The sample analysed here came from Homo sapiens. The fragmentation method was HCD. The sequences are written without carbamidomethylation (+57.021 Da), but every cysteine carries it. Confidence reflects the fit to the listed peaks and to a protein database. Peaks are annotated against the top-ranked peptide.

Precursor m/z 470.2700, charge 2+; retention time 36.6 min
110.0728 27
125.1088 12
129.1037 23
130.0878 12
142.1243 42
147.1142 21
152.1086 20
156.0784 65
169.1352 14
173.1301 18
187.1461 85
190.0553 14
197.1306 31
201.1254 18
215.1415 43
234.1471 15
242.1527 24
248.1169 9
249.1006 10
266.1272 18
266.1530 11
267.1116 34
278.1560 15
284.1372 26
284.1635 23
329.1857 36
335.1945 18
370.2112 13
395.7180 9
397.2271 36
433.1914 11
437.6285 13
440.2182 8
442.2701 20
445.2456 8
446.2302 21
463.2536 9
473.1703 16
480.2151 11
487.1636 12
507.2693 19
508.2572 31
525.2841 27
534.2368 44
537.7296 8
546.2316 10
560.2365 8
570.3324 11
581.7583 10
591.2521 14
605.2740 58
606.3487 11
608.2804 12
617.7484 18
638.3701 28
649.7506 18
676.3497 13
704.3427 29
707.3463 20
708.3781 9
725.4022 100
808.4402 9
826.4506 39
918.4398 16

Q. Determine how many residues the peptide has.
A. Residue count: 8.

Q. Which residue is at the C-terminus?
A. Histidine, H.

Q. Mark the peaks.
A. 156.0784: y1, 284.1372: y2, 397.2271: y3, 525.2841: y4, 638.3701: y5, 725.4022: y6, 826.4506: y7, 215.1415: b2, 266.1272: y2-H2O, 267.1116: y2-NH3, 507.2693: y4-H2O, 508.2572: y4-NH3, 708.3781: y6-NH3, 808.4402: y7-H2O, 197.1306: b2-H2O, 284.1635: b3-H2O, 187.1461: a2, 173.1301: int. SL-CO, 201.1254: int. SL, 242.1527: int. LQ, 329.1857: int. SLQ, 370.2112: int. QLQ, 442.2701: int. SLQL, 110.0728: Imm-H

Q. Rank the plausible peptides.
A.
* LTSLQLQH, probability 0.99

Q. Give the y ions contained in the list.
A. y1, y2, y3, y4, y5, y6 and y7.

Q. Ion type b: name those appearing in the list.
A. b2.

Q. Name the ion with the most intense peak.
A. m/z 725.4022 is y6: the last 6 residues (SLQLQH), charge 1+.